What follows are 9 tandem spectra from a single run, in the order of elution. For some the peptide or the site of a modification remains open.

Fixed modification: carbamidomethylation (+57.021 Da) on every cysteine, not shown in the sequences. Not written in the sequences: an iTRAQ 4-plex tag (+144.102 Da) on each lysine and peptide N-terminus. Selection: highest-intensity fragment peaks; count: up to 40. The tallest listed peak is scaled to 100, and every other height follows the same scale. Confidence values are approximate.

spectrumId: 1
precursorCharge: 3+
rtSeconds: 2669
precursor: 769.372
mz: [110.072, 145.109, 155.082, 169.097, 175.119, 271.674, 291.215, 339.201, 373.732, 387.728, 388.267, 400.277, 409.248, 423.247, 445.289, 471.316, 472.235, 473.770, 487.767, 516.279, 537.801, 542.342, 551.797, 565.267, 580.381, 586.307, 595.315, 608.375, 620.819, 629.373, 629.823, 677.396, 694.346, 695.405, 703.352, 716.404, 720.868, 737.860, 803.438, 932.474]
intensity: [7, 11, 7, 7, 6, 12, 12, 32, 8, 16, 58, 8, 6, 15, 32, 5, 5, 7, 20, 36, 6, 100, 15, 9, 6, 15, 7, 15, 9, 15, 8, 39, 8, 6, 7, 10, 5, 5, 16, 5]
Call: VRAHS(+79.97)PAEGASSESSSPGPK
How sure: 0.99
Modified residues: phosphorylation on S5
Molecular formula: C87[13C]6H153N28[15N]2O36P
Explained intensity: 86%
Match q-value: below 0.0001
Protein: Folliculin (Flcn, Q8QZS3)
Residues: 58-77
Taxon: Mus musculus
Identified fragments: 110.072 = immonium H | 145.109 = tag ion | 155.082 = int PG | 169.097 = int PA | 271.674 = y4++ | 291.215 = y1 | 339.201 = b5-H3PO4++ | 387.728 = b6-H3PO4++ | 388.267 = y2 | 400.277 = b2 | 423.247 = b7-H3PO4++ | 445.289 = y3 | 471.316 = b3 | 472.235 = b7++ | 487.767 = b8-H3PO4++ | 516.279 = b9-H3PO4++ | 542.342 = y4 | 551.797 = b10-H3PO4++ | 565.267 = b9++ | 580.381 = a4 | 595.315 = b11-H3PO4++ | 608.375 = b4 | 629.373 = y5 | 677.396 = b5-H3PO4 | 703.352 = b13-H3PO4++ | 716.404 = y6 | 803.438 = y7 | 932.474 = y8

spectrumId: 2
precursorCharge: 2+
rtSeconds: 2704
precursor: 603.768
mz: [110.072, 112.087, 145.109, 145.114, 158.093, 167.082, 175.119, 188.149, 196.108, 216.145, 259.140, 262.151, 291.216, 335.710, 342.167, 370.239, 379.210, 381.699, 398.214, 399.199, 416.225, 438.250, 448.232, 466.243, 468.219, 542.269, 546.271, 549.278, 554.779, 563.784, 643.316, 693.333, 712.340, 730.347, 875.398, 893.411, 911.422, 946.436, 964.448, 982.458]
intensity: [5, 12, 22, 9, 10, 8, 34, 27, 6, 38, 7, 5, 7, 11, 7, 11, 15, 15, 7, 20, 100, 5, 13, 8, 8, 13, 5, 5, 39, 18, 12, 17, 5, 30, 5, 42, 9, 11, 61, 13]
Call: AYSTGS(+79.97)PGSR
How sure: 0.98
Modified residues: phosphorylation on S6
Molecular formula: C44[13C]3H76N14[15N]O20P
Explained intensity: 68%
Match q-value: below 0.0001
Protein: Rho family-interacting cell polarization regulator 1 (Ripor1, Q68FE6)
Residues: 162-171
Taxon: Mus musculus
Identified fragments: 112.087 = immonium R-NH3 | 145.109 = tag ion | 158.093 = y1-NH3 | 175.119 = y1 | 188.149 = a1 | 216.145 = b1 | 262.151 = y2 | 379.210 = b2 | 398.214 = y4-H2O | 399.199 = y4-NH3 | 416.225 = y4 | 438.250 = a3 | 448.232 = b3-H2O | 466.243 = b3 | 542.269 = y6-H3PO4 | 549.278 = b4-H2O | 554.779 = precursor-H3PO4++ | 643.316 = y7-H3PO4 | 693.333 = b6-H3PO4 | 730.347 = y8-H3PO4 | 893.411 = y9-H3PO4

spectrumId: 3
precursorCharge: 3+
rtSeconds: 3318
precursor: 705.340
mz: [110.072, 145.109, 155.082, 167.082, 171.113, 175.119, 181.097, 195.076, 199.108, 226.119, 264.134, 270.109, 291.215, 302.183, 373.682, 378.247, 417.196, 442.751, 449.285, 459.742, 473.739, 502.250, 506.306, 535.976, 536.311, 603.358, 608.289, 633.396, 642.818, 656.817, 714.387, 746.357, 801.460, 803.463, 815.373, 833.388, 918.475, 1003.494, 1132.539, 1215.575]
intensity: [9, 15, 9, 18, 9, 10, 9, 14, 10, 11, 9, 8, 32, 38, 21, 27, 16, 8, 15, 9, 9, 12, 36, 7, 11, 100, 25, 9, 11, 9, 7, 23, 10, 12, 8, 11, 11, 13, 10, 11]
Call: TDRGGDSIGET(+79.97)PTPGASK
How sure: 0.99
Modified residues: phosphorylation on T11
Molecular formula: C78[13C]6H141N24[15N]2O35P
Explained intensity: 77%
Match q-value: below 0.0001
Protein: Splicing factor 3B subunit 1 (Sf3b1, Q99NB9)
Residues: 316-333
Taxon: Mus musculus
Identified fragments: 145.109 = tag ion | 155.082 = int PG | 171.113 = int IG | 181.097 = int PT-H2O | 199.108 = int PT | 226.119 = int PGA | 291.215 = y1 | 302.183 = y5++ | 373.682 = b6++ | 378.247 = y2 | 417.196 = b7++ | 442.751 = y8-H3PO4++ | 449.285 = y3 | 473.739 = b8++ | 502.250 = b9++ | 506.306 = y4 | 603.358 = y5 | 608.289 = b11-H3PO4++ | 656.817 = b12-H3PO4++ | 746.357 = b6 | 801.460 = y7 | 815.373 = b7-H2O | 833.388 = b7 | 1003.494 = b9 | 1132.539 = b10 | 1215.575 = b11-H3PO4

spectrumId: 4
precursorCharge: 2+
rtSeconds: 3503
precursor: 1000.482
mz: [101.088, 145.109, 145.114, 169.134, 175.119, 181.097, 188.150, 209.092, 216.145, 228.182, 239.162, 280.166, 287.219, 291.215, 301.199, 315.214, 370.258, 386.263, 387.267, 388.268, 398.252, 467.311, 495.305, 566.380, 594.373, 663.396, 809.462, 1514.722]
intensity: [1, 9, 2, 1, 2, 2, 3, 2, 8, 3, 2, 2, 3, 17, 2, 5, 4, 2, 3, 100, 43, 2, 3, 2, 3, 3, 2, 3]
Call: AVT(+79.97)PVSQGSNSSSADPK
How sure: 0.99
Modified residues: phosphorylation on T3
Molecular formula: C74[13C]6H135N22[15N]2O33P
Explained intensity: 86%
Protein: B-cell CLL/lymphoma 9 protein (Bcl9, Q9D219)
Residues: 313-329
Taxon: Mus musculus
Identified fragments: 145.109 = tag ion | 188.150 = a1 | 216.145 = b1 | 287.219 = a2 | 291.215 = y1 | 315.214 = b2 | 370.258 = y2-H2O | 388.268 = y2 | 398.252 = b3-H3PO4 | 495.305 = b4-H3PO4 | 594.373 = b5-H3PO4 | 809.462 = b7-H3PO4 | 1514.722 = b15-H3PO4

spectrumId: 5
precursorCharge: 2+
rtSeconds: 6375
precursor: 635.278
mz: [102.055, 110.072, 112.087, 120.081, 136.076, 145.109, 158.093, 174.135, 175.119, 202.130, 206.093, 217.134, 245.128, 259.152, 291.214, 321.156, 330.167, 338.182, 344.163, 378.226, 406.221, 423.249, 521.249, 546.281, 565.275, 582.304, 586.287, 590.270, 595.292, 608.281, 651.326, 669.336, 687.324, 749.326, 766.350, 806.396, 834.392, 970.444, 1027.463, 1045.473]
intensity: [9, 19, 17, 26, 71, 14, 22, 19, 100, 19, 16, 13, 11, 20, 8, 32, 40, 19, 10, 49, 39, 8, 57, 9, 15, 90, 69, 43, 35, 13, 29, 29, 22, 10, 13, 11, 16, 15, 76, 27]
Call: GGFDS(+79.97)PFYR
How sure: 0.99
Modified residues: phosphorylation on S5
Molecular formula: C53[13C]3H77N13[15N]O18P
Explained intensity: 72%
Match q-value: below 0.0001
Protein: Hamartin (Tsc1, Q9EP53)
Residues: 498-506
Taxon: Mus musculus
Identified fragments: 112.087 = immonium R-NH3 | 120.081 = immonium F | 136.076 = immonium Y | 145.109 = tag ion | 158.093 = y1-NH3 | 174.135 = a1 | 175.119 = y1 | 202.130 = b1 | 217.134 = int PF-CO | 245.128 = int PF | 259.152 = b2 | 321.156 = y2-NH3 | 338.182 = y2 | 378.226 = a3 | 406.221 = b3 | 521.249 = b4 | 565.275 = y4-NH3 | 582.304 = y4 | 586.287 = precursor-H3PO4++ | 590.270 = b5-H3PO4 | 651.326 = y5-H3PO4 | 687.324 = b6-H3PO4 | 766.350 = y6-H3PO4 | 834.392 = b7-H3PO4 | 970.444 = y8-H3PO4

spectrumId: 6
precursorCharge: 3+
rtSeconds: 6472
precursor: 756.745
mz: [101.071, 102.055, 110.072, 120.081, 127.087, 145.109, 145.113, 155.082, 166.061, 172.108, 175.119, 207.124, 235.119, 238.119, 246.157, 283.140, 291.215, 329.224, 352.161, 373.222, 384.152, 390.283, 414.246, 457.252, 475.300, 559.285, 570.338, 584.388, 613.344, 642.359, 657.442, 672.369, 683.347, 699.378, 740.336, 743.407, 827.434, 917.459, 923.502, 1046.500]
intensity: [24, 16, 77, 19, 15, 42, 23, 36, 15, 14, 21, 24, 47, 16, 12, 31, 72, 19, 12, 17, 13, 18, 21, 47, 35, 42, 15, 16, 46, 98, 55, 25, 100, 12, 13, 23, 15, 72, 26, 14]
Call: LDGELAITKPNVSS(+79.97)PSK
How sure: 0.70
Other candidates: LDGELAITKPNVS(+79.97)SPSK, 0.15
Protein: EH domain-binding protein 1 (Ehbp1, Q69ZW3)
Residues: 752-768
Taxon: Mus musculus
Identified fragments for the leading candidate: 102.055 = immonium E | 145.109 = tag ion | 291.215 = y1 | 373.222 = b2 | 475.300 = y3 | 559.285 = b4 | 672.369 = b5 | 743.407 = b6

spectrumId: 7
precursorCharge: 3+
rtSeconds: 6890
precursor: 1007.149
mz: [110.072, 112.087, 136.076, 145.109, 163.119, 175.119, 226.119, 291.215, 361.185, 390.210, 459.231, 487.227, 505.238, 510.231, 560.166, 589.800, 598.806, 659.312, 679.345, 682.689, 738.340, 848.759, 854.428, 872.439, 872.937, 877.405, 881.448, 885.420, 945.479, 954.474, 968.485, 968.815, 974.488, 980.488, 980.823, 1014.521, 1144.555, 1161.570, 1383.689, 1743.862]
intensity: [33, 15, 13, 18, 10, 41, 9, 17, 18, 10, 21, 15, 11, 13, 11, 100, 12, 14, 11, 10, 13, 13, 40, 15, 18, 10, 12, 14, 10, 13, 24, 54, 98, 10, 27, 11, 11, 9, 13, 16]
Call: TDGSISGDRQPVTVADYISRAES(+79.97)QSR
How sure: 0.75
Other candidates: TDGSISGDRQPVTVADYISRAESQS(+79.97)R, 0.15
Protein: RNA-binding protein FXR2 (Fxr2, Q9WVR4)
Residues: 599-624
Taxon: Mus musculus
Identified fragments for the leading candidate: 112.087 = immonium R-NH3 | 136.076 = immonium Y | 145.109 = tag ion | 175.119 = y1 | 226.119 = int QP | 361.185 = b2 | 390.210 = y3 | 459.231 = y4-H3PO4 | 487.227 = b4-H2O | 505.238 = b4 | 589.800 = y10-H3PO4++ | 659.312 = y6-H3PO4 | 679.345 = b12++ | 872.439 = b16++ | 872.937 = b16++ iso1 | 877.405 = b8 | 974.488 = precursor-H3PO4+++ | 1161.570 = b10 | 1743.862 = b16

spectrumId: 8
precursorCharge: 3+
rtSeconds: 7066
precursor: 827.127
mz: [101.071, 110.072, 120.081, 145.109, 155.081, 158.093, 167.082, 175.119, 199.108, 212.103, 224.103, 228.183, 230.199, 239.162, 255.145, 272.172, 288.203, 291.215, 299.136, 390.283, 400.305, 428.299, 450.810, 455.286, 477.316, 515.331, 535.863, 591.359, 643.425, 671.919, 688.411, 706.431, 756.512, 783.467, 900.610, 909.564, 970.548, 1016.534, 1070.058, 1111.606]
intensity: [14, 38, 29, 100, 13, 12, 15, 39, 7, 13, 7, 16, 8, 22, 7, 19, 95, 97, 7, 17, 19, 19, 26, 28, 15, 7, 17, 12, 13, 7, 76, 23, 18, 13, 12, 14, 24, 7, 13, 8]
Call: IGLSLKLGASNS(+79.97)PGQPNSVK
How sure: 0.95
Modified residues: phosphorylation on S12
Molecular formula: C97[13C]9H184N28[15N]3O34P
Explained intensity: 59%
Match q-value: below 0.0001
Protein: RNA-binding protein 25 (Rbm25, B2RY56)
Residues: 661-680
Taxon: Mus musculus
Identified fragments: 101.071 = immonium Q | 145.109 = tag ion | 155.081 = int PG | 212.103 = int PN | 230.199 = a1 | 239.162 = y3++ | 291.215 = y1 | 299.136 = int PNS | 390.283 = y2 | 400.305 = a3 | 428.299 = b3 | 450.810 = b6++ | 477.316 = y3 | 515.331 = b4 | 535.863 = b8++ | 591.359 = y4 | 671.919 = b11++ | 688.411 = y5 | 706.431 = b12-H3PO4++ | 783.467 = b14-H3PO4++ | 900.610 = b6 | 970.548 = y8

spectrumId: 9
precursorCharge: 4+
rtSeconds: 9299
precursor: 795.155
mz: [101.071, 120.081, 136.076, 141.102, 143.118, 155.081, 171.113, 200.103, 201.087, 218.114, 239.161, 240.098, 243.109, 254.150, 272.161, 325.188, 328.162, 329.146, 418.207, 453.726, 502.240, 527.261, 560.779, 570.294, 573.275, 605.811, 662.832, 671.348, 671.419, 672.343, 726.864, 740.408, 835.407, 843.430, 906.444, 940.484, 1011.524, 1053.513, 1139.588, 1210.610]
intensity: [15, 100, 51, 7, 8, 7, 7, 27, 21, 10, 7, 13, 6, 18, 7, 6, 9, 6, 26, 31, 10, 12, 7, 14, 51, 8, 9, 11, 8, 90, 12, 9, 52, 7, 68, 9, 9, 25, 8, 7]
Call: ENNAVYAFLGLTAPPGSKEAEAQANQQA
How sure: 0.90
Modified residues: only the fixed ones
Molecular formula: C133[13C]6H217N37[15N]2O46
Explained intensity: 74%
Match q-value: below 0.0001
Protein: Adapter Sh3bgrl (Sh3bgrl, Q9JJU8)
Residues: 87-114
Taxon: Mus musculus
Identified fragments: 101.071 = immonium Q | 120.081 = immonium F | 136.076 = immonium Y | 143.118 = int AV-CO | 155.081 = int PG | 171.113 = int AV | 200.103 = y2-H2O | 201.087 = y2-NH3 | 218.114 = y2 | 243.109 = int NQ | 254.150 = int GLT-H2O | 272.161 = int GLT | 328.162 = y3-H2O | 329.146 = y3-NH3 | 502.240 = b3 | 573.275 = b4 | 672.343 = b5 | 740.408 = int PPGSKE | 835.407 = b6 | 906.444 = b7 | 1053.513 = b8

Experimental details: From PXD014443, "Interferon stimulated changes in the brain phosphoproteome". The biological material was derived from Mus musculus. Experimental condition: material: primary astrocytes; extract: singly phosphorylated peptides; fraction: 2. Digestion was done with trypsin. Measured on Q Exactive.